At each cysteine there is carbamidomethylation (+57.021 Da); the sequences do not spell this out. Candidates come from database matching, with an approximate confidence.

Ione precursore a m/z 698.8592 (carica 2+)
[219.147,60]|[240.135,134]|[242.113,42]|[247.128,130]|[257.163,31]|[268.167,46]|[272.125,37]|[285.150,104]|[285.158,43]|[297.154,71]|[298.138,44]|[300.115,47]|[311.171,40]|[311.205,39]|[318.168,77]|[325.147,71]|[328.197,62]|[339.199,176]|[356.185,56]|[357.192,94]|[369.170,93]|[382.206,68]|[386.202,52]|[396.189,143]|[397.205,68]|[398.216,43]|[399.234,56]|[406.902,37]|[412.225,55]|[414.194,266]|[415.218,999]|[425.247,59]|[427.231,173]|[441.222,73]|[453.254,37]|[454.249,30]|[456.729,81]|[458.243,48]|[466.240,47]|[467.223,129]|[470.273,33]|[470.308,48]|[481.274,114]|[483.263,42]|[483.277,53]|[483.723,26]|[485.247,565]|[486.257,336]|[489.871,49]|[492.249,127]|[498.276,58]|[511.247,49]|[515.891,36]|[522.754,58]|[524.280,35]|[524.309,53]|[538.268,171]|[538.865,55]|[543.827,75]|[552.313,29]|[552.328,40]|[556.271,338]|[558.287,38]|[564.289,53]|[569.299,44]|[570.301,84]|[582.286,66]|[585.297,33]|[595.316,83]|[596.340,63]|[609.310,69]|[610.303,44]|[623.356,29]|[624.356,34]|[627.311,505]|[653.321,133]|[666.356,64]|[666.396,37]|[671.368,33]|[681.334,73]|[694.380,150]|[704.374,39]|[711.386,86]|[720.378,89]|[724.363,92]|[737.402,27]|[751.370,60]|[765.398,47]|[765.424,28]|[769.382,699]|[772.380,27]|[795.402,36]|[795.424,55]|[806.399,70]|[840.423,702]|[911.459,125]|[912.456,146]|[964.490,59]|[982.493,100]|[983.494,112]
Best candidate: AAAAEAAAAAAAAPAVE
Confidence in the match: 99%
Modifications: none
Calculated mass: 1395.6994 Da
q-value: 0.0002
Protein match: Small ribosomal subunit protein bS16 (rpsP, B8GVS9)
Location: 129-145
Protein's organism: Caulobacter vibrioides
Order taken from the database: V16-E17
Marked peaks: 240.135 [int AAP]; 247.128 [y2]; 257.163 [a4]; 268.167 [int PAV]; 272.125 [int AAE]; 285.158 [b4]; 311.171 [int AAAP]; 318.168 [y3]; 386.202 [a5]; 396.189 [b5-H2O]; 397.205 [y4-H2O]; 414.194 [b5]; 415.218 [y4]; 467.223 [b6-H2O]; 486.257 [y5]; 538.268 [b7-H2O]; 556.271 [b7]; 627.311 [b8]; 751.370 [b10-H2O]; 769.382 [b10]; 840.423 [b11]; 911.459 [b12]; 964.490 [b13-H2O]; 982.493 [b13]; 983.494 [b13 13C]

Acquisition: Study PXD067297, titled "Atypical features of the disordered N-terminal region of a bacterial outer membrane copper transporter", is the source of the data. The analysed material came from Caulobacter vibrioides NA1000. Experimental condition: strain: NA1000; medium: PYE. Proteins were proteolysed with trypsin. Acquired on timsTOF Pro.